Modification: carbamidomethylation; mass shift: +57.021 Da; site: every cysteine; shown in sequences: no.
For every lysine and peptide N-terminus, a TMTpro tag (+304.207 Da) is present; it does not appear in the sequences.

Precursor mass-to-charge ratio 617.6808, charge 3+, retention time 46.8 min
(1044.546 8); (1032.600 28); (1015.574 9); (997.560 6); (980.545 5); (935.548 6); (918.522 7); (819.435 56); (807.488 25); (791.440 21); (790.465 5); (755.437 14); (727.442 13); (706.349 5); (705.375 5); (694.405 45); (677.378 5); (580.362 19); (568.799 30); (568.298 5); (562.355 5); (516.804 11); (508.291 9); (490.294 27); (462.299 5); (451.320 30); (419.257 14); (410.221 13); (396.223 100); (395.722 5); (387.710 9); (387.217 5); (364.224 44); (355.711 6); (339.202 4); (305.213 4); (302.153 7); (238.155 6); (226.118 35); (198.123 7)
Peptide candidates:
1. NAM(ox)S(-h2o)LPQLNEK - 90%
PTMs: oxidation on M3 and dehydration on S4
Elemental formula: C68[13C]14H137N17[15N]4O24S
Theoretical neutral mass: 1850.0217 Da
Mass error: -0.6 ppm
Bond coverage: 9 of 10
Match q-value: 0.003
Protein match: Cdc42 effector protein 4 (CDC42EP4, Q9H3Q1)
Position in protein: 115-125
Order not fixed by the main ion series: M3-S4
Fragment matches: y1+ 451.320, y2+ 580.362, y3+ 694.405, y4+ 807.488, y5+ 935.548, y6+ 1032.600, y6++ 516.804, b1+ 419.257, b2+ 490.294, b4+ 706.349, b5+ 819.435, b7+ 1044.546, y2-H2O+ 562.355, y3-NH3+ 677.378, y4-NH3+ 790.465, y5-NH3+ 918.522, y6-NH3+ 1015.574, y6-NH3++ 508.291, b5-CH4SO+ 755.437, b7-CH4SO+ 980.545, a2+ 462.299, a5+ 791.440, int(PQ-CO) 198.123, int(PQ) 226.118, int(LPQ) 339.202, whole tag 305.213

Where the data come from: The sample material stems from Homo sapiens. Recorded for this sample: run type: fraction series; extract: Fe-NTA phosphopeptide enrichment; fraction: 10. Digestion was done with trypsin. Acquisition: HCD on Orbitrap Ascend.